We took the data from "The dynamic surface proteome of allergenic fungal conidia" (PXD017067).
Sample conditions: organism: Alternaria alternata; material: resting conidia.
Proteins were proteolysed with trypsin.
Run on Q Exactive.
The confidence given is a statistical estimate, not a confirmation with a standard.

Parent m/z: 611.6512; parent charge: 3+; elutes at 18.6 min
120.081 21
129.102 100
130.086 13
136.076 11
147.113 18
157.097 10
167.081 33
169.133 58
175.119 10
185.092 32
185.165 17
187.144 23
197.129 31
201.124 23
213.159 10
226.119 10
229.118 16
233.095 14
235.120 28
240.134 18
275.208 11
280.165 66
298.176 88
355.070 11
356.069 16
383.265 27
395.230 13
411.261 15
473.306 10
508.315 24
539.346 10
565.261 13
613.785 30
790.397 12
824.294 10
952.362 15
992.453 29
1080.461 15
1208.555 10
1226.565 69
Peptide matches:
#1 VPPSLIPHSDEEEQKK - 0.90
Modified residues: none
Precursor error: +0.1 ppm
Intensity explained: 60%
Cleavages seen: 7 of 15
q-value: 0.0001
Cleavage: one end was not made by the enzyme
Residues the ladder does not order: V1-P2, P3-I6, S9-D10, E11-Q14
Fragment annotation: y1-18 = 129.102 | y1-17 = 130.086 | y1 = 147.113 | a2 = 169.133 | b2 = 197.129 | y2 = 275.208 | int PSL-18 = 280.165 | int PSL = 298.176 | int PPSL = 395.230 | int PSLI = 411.261 | int PPSLI = 508.315 | y9^2+ = 565.261 | y10^2+ = 613.785 | y6 = 790.397 | y8 = 992.453 | y10-18 = 1208.555 | y10 = 1226.565